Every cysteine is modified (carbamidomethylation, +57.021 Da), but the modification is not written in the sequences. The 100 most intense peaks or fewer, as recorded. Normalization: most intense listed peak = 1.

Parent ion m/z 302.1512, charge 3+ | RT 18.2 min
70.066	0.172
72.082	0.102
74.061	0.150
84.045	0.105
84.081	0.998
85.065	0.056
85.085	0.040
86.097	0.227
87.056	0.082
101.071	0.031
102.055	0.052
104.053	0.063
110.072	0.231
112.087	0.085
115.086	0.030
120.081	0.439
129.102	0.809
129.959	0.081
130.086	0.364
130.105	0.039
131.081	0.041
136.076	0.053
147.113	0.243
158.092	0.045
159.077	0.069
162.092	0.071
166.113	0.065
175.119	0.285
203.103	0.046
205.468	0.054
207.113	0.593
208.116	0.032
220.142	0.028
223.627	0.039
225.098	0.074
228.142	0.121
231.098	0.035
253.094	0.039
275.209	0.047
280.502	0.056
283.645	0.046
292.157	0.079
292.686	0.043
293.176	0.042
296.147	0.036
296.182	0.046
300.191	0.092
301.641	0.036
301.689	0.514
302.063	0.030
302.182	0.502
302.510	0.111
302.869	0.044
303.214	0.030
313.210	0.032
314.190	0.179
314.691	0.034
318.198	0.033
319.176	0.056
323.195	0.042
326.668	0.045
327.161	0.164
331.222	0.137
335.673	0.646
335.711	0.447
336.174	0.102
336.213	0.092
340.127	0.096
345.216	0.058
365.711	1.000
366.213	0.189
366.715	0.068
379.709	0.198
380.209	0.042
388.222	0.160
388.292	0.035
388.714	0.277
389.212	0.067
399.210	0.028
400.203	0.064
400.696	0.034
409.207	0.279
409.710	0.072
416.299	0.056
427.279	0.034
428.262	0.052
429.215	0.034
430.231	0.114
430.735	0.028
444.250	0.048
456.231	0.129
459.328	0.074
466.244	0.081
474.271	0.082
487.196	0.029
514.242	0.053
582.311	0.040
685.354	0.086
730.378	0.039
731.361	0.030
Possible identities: {"SFSHDRR": "99%"}
PTMs: none
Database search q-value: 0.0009
Observed mass: 903.432 Da
Order taken from the database: none
Annotation: 175.119 y1, 331.222 y2, 166.113 y2++, 223.627 y3++, 292.157 y4++, 335.673 y5++, 409.207 y6++, 158.092 y1-NH3, 313.210 y2-H2O, 314.190 y2-NH3, 283.645 y4-NH3++, 326.668 y5-H2O++, 327.161 y5-NH3++, 400.203 y6-H2O++, 400.696 y6-NH3++, 207.113 a2, 296.147 precursor-H2O+++, 340.127 internal SHD, 487.196 internal FSHD, 110.072 imm. H, 112.087 imm. R-NH3, 120.081 imm. F, 208.116 a2 13C, 336.174 y5++ 13C, 409.710 y6++ 13C

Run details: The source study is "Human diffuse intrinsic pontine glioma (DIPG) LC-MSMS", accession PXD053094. The sample comes from Homo sapiens. The sample: material: anti-Flag immunoprecipitate from whole-cell lysate; extract: Flag affinity pull-down, SDS-PAGE gel bands. Digestion: trypsin. MS2 spectra: HCD, acquired on Q Exactive HF.